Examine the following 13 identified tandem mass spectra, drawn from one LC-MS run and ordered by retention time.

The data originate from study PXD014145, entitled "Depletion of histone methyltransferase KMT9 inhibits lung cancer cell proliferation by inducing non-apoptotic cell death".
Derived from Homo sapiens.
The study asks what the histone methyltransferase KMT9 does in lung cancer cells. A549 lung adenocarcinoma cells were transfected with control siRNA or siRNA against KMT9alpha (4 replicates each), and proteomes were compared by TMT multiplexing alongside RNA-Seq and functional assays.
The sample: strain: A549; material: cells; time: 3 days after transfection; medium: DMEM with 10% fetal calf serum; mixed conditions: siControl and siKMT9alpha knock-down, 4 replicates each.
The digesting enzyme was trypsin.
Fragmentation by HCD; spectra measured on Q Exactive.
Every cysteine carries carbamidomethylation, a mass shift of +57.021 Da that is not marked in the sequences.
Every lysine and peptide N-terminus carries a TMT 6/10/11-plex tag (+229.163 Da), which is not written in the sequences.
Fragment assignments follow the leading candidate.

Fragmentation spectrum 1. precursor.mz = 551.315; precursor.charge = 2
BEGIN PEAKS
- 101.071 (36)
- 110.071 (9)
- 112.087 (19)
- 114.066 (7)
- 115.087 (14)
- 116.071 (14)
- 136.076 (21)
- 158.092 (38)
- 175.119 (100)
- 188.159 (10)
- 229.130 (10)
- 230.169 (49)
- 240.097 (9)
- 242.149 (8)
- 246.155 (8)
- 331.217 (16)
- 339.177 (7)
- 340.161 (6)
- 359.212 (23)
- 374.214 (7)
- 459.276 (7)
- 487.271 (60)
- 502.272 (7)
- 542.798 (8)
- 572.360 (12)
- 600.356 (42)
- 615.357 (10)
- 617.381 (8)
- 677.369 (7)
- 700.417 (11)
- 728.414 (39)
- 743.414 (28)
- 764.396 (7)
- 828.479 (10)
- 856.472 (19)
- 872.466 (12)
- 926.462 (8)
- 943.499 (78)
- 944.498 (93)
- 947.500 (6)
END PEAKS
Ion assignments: 175.119 y1 +R, 246.155 y2 +A, 374.214 y3 +Q, 502.272 y4 +Q, 615.357 y5 +L, 743.414 y6 +Q, 359.212 b1 +E, 487.271 b2 +Q, 600.356 b3 +L, 728.414 b4 +Q, 856.472 b5 +Q, 158.092 y1-NH3, 229.130 y2-NH3, 331.217 a1, 459.276 a2, 572.360 a3, 700.417 a4, 828.479 a5, 542.798 p-NH3 2+, 242.149 internal-QL, 101.071 immonium Q, 112.087 immonium R-NH3, 230.169 tag ion
Match: EQLQQAR, probability 99%
Molecular formula: C43[13C]4H81N14[15N]O15
Measured neutral mass: 1100.615 Da

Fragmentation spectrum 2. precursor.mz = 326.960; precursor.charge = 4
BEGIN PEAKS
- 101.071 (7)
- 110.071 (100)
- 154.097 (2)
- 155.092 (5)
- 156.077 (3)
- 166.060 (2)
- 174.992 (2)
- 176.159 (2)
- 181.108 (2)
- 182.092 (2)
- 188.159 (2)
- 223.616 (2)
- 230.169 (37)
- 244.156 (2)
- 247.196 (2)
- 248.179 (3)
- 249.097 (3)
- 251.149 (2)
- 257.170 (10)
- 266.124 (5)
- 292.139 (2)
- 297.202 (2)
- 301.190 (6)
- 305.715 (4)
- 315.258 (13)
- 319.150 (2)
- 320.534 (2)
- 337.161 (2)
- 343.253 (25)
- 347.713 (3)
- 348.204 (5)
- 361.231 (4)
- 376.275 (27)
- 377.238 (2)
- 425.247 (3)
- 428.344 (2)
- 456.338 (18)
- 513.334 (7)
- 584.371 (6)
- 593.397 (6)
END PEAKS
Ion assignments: 376.275 y1 +K, 513.334 y2 +H, 257.170 y2 2+, 584.371 y3 +A, 425.247 y5 2+ +HQ, 343.253 b1 +I, 456.338 b2 +I, 593.397 b3 +H, 297.202 b3 2+, 361.231 b4 2+ +Q, 348.204 y4-NH3 2+, 315.258 a1, 428.344 a2, 251.149 internal-IH, 266.124 internal-HQ, 337.161 internal-HQA, 101.071 immonium Q, 110.071 immonium H, 230.169 tag ion
Match: IIHQAHK, probability 99%
Molecular formula: C54[13C]8H103N15[15N]2O13
Measured neutral mass: 1303.811 Da

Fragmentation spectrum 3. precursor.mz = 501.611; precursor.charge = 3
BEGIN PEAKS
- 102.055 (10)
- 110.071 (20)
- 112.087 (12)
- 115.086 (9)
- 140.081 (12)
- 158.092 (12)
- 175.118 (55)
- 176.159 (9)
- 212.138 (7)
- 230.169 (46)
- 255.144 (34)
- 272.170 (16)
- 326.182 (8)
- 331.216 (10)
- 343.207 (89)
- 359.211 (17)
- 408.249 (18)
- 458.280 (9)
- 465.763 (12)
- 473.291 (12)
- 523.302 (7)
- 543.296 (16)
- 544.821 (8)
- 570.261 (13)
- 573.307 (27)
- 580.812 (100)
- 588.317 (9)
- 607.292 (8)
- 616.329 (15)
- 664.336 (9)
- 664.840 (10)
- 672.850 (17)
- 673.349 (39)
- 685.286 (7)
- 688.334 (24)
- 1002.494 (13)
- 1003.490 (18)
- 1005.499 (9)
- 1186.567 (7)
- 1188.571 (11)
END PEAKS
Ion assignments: 175.118 y1 +R, 272.170 y2 +P, 343.207 y3 +A, 408.249 y5 2+ +KD, 465.763 y6 2+ +D, 359.211 b1 +E, 458.280 b2 +V, 573.307 b3 +D, 688.334 b4 +D, 523.302 b5 2+ +K, 580.812 b6 2+ +D, 616.329 b7 2+ +A, 158.092 y1-NH3, 255.144 y2-NH3, 326.182 y3-NH3, 331.216 a1, 473.291 internal-DK, 588.317 internal-DDK, 102.055 immonium E, 112.087 immonium R-NH3, 230.169 tag ion
Match: EVDDKDAPR, probability 99%
Molecular formula: C58[13C]8H109N15[15N]2O22
Measured neutral mass: 1501.811 Da

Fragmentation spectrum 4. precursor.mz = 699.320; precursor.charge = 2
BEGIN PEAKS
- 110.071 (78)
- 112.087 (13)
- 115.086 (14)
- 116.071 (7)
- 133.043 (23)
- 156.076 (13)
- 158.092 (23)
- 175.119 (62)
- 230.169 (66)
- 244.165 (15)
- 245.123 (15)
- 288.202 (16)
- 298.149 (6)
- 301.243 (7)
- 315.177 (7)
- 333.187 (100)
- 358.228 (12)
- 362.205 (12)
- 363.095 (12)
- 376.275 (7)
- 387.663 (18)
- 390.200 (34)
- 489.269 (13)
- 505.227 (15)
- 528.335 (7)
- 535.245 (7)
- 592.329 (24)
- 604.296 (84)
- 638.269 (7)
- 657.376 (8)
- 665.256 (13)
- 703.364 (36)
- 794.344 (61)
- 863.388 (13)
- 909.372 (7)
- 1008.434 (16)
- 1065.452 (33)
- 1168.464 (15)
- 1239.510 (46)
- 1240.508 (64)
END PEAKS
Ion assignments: 175.119 y1 +R, 333.187 y3 +AS, 535.245 y5 +SD, 794.344 y7 +VC, 909.372 y8 +D, 1008.434 y9 +V, 390.200 b1 +C, 489.269 b2 +V, 604.296 b3 +D, 703.364 b4 +V, 863.388 b5 +C, 1065.452 b7 +SD, 158.092 y1-NH3, 245.123 y2-NH3, 315.177 y3-H2O, 362.205 a1, 363.095 internal-CSD, 112.087 immonium R-NH3, 133.043 immonium C(cam), 230.169 tag ion
Match: CVDVCSDASR, probability 99%
Molecular formula: C51[13C]4H93N16[15N]O21S2
Measured neutral mass: 1396.625 Da

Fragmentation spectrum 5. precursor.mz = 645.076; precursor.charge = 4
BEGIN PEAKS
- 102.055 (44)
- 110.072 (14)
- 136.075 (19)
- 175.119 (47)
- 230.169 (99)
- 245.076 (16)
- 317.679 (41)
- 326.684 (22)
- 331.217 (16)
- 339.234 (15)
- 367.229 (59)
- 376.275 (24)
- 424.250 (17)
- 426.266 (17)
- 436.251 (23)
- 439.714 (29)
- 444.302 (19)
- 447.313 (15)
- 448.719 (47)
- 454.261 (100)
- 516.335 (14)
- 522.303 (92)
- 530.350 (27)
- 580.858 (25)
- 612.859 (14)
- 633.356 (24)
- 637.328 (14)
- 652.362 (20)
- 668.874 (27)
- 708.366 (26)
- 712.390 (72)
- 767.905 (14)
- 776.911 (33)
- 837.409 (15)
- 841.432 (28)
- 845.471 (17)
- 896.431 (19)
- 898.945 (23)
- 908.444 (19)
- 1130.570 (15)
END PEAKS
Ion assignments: 175.119 y1 +R, 522.303 y4 +AYI, 637.328 y5 +D, 708.366 y6 +A, 837.409 y7 +E, 908.444 y8 +A, 633.356 y9 2+ +K, 668.874 y10 2+ +A, 712.390 y11 2+ +S, 776.911 y12 2+ +E, 841.432 y13 2+ +E, 898.945 y14 2+ +D, 367.229 b1 +H, 454.261 b2 +S, 652.362 b4 +PT, 326.684 b4 2+, 896.431 b6 +ED, 448.719 b6 2+, 767.905 y12-H2O 2+, 436.251 b2-H2O, 317.679 b4-H2O 2+, 439.714 b6-H2O 2+, 339.234 a1, 426.266 a2, 245.076 internal-ED, 516.335 internal-SAK, 102.055 immonium E, 110.072 immonium H, 136.075 immonium Y, 230.169 tag ion
Match: HSPTEDEESAKAEADAYIR, probability 99%
Molecular formula: C104[13C]8H175N27[15N]2O40
Measured neutral mass: 2576.275 Da

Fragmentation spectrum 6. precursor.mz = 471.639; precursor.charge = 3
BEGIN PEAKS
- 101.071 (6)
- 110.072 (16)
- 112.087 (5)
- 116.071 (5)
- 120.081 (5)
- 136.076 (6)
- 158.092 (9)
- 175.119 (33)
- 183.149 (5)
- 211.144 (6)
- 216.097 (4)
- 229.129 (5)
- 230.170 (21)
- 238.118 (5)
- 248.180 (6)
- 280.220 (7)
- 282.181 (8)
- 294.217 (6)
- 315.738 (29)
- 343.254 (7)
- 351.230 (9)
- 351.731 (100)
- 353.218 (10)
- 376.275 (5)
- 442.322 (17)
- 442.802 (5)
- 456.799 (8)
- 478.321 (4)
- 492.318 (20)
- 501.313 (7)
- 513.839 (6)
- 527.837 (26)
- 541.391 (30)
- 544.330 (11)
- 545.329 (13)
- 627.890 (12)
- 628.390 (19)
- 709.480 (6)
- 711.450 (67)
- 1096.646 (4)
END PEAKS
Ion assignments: 175.119 y1 +R, 501.313 y5, 711.450 y7 +PL, 294.217 b1 2+ +K, 351.731 b2 2+ +D, 456.799 b4 2+ +PL, 492.318 b5 2+ +A, 527.837 b6 2+ +A, 158.092 y1-NH3, 229.129 y2-NH3, 183.149 internal-PL-CO, 211.144 internal-PL, 282.181 internal-PLA, 353.218 internal-PLAA, 112.087 immonium R-NH3, 230.170 tag ion
Match: KDPLAALAR, probability 99%
Molecular formula: C58[13C]8H115N15[15N]2O16
Measured neutral mass: 1411.895 Da

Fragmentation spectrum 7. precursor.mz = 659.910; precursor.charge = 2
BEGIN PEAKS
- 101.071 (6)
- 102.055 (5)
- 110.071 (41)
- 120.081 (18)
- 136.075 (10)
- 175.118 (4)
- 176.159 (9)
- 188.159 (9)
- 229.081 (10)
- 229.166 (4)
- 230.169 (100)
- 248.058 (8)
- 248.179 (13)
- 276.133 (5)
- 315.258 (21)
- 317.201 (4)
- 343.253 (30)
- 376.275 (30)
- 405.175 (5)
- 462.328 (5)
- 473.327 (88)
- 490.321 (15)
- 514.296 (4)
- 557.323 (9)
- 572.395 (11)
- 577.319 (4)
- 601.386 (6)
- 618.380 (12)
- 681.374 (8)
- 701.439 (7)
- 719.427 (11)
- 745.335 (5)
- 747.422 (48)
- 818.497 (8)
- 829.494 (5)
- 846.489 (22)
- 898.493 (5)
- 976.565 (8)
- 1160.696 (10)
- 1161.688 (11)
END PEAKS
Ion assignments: 376.275 y1 +K, 473.327 y2 +P, 572.395 y3 +V, 701.439 y4 +E, 829.494 y5 +Q, 976.565 y6 +F, 343.253 b1 +L, 490.321 b2 +F, 618.380 b3 +Q, 747.422 b4 +E, 846.489 b5 +V, 315.258 a1, 462.328 a2, 719.427 a4, 818.497 a5, 276.133 internal-FQ, 405.175 internal-FQE, 101.071 immonium Q, 102.055 immonium E, 120.081 immonium F, 230.169 tag ion
Match: LFQEVPK, probability 99%
Molecular formula: C57[13C]8H105N11[15N]2O15
Measured neutral mass: 1317.805 Da

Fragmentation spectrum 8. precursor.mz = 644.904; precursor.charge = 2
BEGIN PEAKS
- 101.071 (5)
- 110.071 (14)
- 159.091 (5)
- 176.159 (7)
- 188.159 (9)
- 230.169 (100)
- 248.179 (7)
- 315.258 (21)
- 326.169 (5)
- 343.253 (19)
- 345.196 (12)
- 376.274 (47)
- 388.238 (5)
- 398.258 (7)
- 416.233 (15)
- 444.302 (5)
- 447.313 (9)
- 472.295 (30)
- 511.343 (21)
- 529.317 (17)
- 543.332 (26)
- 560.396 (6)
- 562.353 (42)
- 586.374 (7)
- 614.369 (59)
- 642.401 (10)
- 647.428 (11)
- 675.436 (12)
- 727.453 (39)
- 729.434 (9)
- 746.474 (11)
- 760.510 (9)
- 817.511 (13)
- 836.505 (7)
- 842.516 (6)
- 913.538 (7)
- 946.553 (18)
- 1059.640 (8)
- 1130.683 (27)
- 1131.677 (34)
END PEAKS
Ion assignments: 376.274 y1 +K, 562.353 y2 +W, 675.436 y3 +I, 746.474 y4 +A, 817.511 y5 +A, 946.553 y6 +E, 343.253 b1 +I, 472.295 b2 +E, 543.332 b3 +A, 614.369 b4 +A, 727.453 b5 +I, 913.538 b6 +W, 315.258 a1, 444.302 a2, 586.374 a4, 159.091 immonium W, 230.169 tag ion
Match: IEAAIWK, probability 99%
Molecular formula: C56[13C]8H103N11[15N]2O14
Measured neutral mass: 1287.793 Da

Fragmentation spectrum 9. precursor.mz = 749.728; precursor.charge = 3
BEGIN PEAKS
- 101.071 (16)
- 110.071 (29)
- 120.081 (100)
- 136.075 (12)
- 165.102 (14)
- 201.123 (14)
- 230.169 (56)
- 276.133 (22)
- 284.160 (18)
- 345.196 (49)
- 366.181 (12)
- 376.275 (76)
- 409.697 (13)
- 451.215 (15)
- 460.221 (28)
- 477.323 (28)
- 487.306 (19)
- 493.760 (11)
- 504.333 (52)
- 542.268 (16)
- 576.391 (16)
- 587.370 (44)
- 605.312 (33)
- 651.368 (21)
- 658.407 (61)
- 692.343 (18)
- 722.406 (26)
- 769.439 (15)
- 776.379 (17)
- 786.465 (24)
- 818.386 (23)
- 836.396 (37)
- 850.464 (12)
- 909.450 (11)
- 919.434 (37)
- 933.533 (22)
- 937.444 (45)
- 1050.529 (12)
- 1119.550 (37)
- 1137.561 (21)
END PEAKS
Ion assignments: 376.275 y1 +K, 504.333 y2 +Q, 651.368 y3 +M[Oxidation], 722.406 y4 +A, 850.464 y5 +Q, 345.196 b1 +D, 605.312 b3 +PY, 692.343 b4 +S, 836.396 b6 +GS, 937.444 b7 +T, 1050.529 b8 +I, 1137.561 b9 +S, 487.306 y2-NH3, 587.370 y3-CH4SO, 658.407 y4-CH4SO, 786.465 y5-CH4SO, 933.533 y6-CH4SO, 818.386 b6-H2O, 919.434 b7-H2O, 1119.550 b9-H2O, 909.450 a7, 201.123 internal-IS, 276.133 internal-FQ, 101.071 immonium Q, 120.081 immonium F, 136.075 immonium Y, 230.169 tag ion
Match: DPYSGSTISLFQAM[Oxidation]QK, probability 99%
Molecular formula: C94[13C]8H161N21[15N]2O31S
Measured neutral mass: 2246.162 Da

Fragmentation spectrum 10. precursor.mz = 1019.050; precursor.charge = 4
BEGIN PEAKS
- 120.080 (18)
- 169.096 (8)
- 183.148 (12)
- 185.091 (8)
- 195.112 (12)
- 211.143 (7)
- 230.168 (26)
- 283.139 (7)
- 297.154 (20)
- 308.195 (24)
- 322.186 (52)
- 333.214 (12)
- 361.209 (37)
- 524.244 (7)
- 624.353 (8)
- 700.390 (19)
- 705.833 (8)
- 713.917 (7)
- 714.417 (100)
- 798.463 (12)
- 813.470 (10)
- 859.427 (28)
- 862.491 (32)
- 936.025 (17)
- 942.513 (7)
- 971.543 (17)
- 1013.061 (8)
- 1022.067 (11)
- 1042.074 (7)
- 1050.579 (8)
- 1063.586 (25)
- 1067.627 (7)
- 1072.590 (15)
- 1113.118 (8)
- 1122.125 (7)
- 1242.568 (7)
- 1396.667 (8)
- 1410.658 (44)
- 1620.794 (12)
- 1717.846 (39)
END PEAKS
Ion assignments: 322.186 y2 +FR, 524.244 y4 +SD, 1242.568 y10, 1410.658 y12 +PA, 705.833 y12 2+, 1620.794 y14 +PI, 1717.846 y15 +P, 859.427 y15 2+, 361.209 b1 +M, 700.390 b4 +PIE, 813.470 b5 +I, 942.513 b6 +E, 714.417 b8 2+ +QK, 798.463 b10 2+ +PA, 862.491 b11 2+ +Q, 936.025 b12 2+ +F, 971.543 b13 2+ +A, 1022.067 b14 2+ +T, 1072.590 b15 2+ +T, 1122.125 b16 2+ +V, 1013.061 b14-H2O 2+, 1063.586 b15-H2O 2+, 1113.118 b16-H2O 2+, 333.214 a1, 169.096 internal-PA, 183.148 internal-PI-CO, 195.112 internal-PP, 211.143 internal-PI, 283.139 internal-PAN, 297.154 internal-PAQ, 308.195 internal-LPP, 120.080 immonium F, 230.168 tag ion
Match: MPIEIEQKPAQFATTVLPPIPANSFQLESDFR, probability 99%
Molecular formula: C181[13C]8H296N42[15N]2O53S
Measured neutral mass: 4072.171 Da

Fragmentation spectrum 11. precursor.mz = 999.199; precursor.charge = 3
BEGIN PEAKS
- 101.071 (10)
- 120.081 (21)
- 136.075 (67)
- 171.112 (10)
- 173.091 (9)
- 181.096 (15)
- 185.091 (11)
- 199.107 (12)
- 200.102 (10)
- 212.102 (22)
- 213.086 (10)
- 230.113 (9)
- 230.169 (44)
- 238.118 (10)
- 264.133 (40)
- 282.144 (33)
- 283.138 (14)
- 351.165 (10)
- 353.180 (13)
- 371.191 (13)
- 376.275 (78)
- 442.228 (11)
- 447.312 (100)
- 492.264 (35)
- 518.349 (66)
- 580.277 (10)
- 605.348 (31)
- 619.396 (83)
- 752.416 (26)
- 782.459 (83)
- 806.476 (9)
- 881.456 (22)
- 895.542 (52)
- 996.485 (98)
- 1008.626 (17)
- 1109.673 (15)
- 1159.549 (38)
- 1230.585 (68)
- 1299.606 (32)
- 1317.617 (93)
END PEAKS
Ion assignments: 376.275 y1 +K, 447.312 y2 +A, 518.349 y3 +A, 619.396 y4 +T, 782.459 y5 +Y, 895.542 y6 +L, 1008.626 y7 +L, 1109.673 y8 +T, 492.264 b2 +FD, 605.348 b3 +I, 752.416 b4 +F, 881.456 b5 +E, 996.485 b6 +D, 1159.549 b7 +Y, 1230.585 b8 +A, 1317.617 b9 +S, 1299.606 b9-H2O, 171.112 internal-PT-CO, 173.091 internal-TA, 181.096 internal-PT-H2O, 185.091 internal-SP, 199.107 internal-PT, 200.102 internal-AQ, 212.102 internal-QT-H2O, 230.113 internal-QT, 371.191 internal-PTTA, 442.228 internal-PTTAA, 101.071 immonium Q, 120.081 immonium F, 136.075 immonium Y, 230.169 tag ion
Match: FDIFEDYASPTTAAQTLLYTAAK, probability 99%
Molecular formula: C133[13C]8H213N27[15N]2O42
Measured neutral mass: 2994.575 Da

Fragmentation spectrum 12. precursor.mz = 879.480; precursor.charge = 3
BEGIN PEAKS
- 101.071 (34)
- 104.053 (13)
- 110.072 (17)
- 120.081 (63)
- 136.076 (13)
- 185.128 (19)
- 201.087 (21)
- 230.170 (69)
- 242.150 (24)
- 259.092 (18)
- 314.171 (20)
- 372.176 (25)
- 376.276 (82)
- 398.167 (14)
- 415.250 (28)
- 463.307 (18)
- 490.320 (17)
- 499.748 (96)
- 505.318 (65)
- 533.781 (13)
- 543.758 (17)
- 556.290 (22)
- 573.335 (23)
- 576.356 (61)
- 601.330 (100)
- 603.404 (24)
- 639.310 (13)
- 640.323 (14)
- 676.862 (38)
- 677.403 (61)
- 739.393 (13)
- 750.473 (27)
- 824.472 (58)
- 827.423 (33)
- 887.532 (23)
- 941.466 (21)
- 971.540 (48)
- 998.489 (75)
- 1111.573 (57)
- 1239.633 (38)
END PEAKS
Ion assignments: 376.276 y1 +K, 505.318 y2 +E, 576.356 y3 +A, 677.403 y4 +T, 824.472 y5 +F, 971.540 y6 +F, 415.250 b2 +AN, 601.330 b3 +W, 827.423 b5 +PE, 941.466 b6 +N, 998.489 b7 +G, 1111.573 b8 +L, 1239.633 b9 +Q, 573.335 a3, 185.128 internal-LA, 201.087 internal-AE, 242.150 internal-LQ, 314.171 internal-LAE, 398.167 internal-PENG, 639.310 internal-PENGLQ, 101.071 immonium Q, 120.081 immonium F, 230.170 tag ion
Match: ANWPENGLQLAEIFFTAEK, probability 99%
Molecular formula: C117[13C]8H188N26[15N]2O34
Measured neutral mass: 2635.418 Da

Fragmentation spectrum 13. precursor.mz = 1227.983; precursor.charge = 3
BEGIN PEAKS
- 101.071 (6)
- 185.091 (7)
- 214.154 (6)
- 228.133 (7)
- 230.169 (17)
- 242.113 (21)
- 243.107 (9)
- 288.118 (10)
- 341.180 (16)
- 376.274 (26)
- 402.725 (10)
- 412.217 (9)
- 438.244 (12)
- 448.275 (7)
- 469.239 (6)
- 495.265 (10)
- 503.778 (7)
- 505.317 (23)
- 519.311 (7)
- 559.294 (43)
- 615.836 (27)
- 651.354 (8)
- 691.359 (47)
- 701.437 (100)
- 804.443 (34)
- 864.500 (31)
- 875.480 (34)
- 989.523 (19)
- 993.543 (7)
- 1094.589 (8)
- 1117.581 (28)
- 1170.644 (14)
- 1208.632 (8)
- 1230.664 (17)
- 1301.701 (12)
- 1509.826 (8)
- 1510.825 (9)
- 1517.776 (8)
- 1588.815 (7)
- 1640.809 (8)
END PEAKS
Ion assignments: 376.274 y1 +K, 505.317 y2 +E, 701.437 y4 +PV, 864.500 y5 +Y, 993.543 y6 +E, 1094.589 y7 +T, 1208.632 y8 +N, 1640.809 y13, 448.275 b2 +AF, 519.311 b3 +A, 691.359 b5 +GD, 804.443 b6 +I, 875.480 b7 +A, 989.523 b8 +N, 1117.581 b9 +Q, 1230.664 b10 +L, 1301.701 b11 +A, 1517.776 b13 +TD, 1588.815 b14 +A, 228.133 internal-VQ, 243.107 internal-NQ, 288.118 internal-ATD, 101.071 immonium Q, 230.169 tag ion
Match: AFAGDIANQLATDAVQILGGNGFNTEYPVEK, probability 99%
Molecular formula: C159[13C]8H259N39[15N]2O52
Measured neutral mass: 3680.927 Da